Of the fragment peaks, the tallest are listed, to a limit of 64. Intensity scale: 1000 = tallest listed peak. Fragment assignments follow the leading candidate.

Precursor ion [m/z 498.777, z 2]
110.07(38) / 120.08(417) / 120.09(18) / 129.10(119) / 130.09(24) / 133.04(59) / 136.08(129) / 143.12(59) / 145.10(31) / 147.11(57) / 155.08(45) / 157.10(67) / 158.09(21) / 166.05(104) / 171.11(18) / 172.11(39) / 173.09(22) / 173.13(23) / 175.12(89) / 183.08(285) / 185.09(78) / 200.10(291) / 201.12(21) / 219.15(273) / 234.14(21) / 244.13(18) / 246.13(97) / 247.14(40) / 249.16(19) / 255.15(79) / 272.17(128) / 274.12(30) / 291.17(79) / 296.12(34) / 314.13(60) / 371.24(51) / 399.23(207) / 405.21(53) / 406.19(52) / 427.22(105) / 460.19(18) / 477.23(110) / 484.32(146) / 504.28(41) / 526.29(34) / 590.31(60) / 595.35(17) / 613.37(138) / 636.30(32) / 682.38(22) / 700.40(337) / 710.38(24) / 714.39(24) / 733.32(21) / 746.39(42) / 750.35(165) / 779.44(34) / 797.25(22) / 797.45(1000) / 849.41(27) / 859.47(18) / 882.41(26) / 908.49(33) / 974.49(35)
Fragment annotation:
ion	m/z
y1 +R	175.12
y2 +P	272.17
y3 +V	371.24
y4 +L	484.32
y5 +E	613.37
y6 +S	700.40
y7 +P	797.45
y7++	399.23
b2 +AQ	200.10
y1-NH3	158.09
y2-NH3	255.15
y5-H2O	595.35
y6-H2O	682.38
y7-H2O	779.44
y8-NH3	908.49
b2-NH3	183.08
a2	172.11
PS-CO internal	157.10
PS internal	185.09
PSE-H2O internal	296.12
PSE internal	314.13
PSEL internal	427.22
PSELV internal	526.29
Hits:
  AQPSELVPR (99%)
Elemental formula: C43H73N13O14 | Calculated monoisotopic mass: 995.5400 Da | Matched intensity: 57% | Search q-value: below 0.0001 | Taxon: Cupriavidus metallidurans | Measured neutral mass: 995.539 Da
Probable second peptide in the scan: FVC[Carbamidomethyl]IADGSK (2+), giving y1 147.11, y2 234.14, b2 247.14, y3 291.17, y4 406.19, y5 477.23, y6 590.31, y7 750.35, y8 849.41

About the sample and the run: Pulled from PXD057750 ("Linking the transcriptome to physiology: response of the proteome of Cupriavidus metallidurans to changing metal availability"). Taxonomy: Cupriavidus metallidurans CH34. Sample conditions: medium: Tris-buffered mineral salt medium with sodium gluconate. Protein digestion was performed with trypsin. The measurements used Orbitrap Exploris 480 as the mass spectrometer and HCD for fragmentation.